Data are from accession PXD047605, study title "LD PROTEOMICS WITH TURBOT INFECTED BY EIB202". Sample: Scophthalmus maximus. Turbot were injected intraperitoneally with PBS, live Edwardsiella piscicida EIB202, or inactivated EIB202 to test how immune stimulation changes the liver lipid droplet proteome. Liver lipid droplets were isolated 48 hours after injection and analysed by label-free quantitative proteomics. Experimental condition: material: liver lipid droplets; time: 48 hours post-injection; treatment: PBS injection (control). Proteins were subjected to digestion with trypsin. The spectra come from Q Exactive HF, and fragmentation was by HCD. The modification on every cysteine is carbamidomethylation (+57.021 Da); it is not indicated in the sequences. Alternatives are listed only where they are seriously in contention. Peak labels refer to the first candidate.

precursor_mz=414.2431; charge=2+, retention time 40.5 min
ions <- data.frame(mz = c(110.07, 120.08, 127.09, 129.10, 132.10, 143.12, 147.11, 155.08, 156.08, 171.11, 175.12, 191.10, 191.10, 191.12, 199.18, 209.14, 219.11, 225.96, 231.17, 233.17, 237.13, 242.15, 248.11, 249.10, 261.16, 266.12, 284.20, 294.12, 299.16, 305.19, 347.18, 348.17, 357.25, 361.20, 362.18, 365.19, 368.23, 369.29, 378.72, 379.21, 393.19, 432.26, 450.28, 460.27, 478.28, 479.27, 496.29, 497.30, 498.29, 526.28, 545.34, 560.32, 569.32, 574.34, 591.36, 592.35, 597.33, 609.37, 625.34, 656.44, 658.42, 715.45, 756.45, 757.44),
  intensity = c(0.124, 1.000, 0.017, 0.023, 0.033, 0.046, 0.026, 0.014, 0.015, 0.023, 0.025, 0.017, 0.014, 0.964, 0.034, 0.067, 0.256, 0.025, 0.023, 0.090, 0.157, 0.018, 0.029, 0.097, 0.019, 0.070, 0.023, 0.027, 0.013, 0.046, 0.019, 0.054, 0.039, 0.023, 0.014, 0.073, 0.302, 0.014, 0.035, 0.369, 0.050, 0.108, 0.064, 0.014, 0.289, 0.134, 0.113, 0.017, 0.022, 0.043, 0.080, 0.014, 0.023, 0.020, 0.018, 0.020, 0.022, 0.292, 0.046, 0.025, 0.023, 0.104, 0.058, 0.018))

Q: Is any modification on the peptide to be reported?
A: No, none to report.

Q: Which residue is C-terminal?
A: L/I, leucine or isoleucine.

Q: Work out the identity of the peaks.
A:
H immonium 110.07
F immonium 120.08
y1 132.10
a2 191.12
internal HV-CO 209.14
b2 219.11
y2 231.17
internal FL-CO 233.17
internal HV 237.13
internal LQ 242.15
internal FL 261.16
internal QH 266.12
b5++ 299.16
y5++ 305.19
internal QHV 365.19
y3 368.23
y6++ 378.72
internal LQH 379.21
y4-H2O 478.28
y4 496.29
internal FLQH 526.28
y5 609.37
y6 756.45

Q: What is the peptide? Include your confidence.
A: AFLQHVL - 99%

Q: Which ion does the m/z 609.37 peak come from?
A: The identity of the m/z 609.37 peak is y5: the last 5 residues (LQHVL), charge 1+.

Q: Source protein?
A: ATP synthase subunit alpha (F2P81_016184, A0A6A4SGJ5), residues 557 to 563 (other genes whose proteins hold it: 5).

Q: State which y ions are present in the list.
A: y1, y2, y3, y4, y5 and y6.

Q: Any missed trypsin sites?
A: No.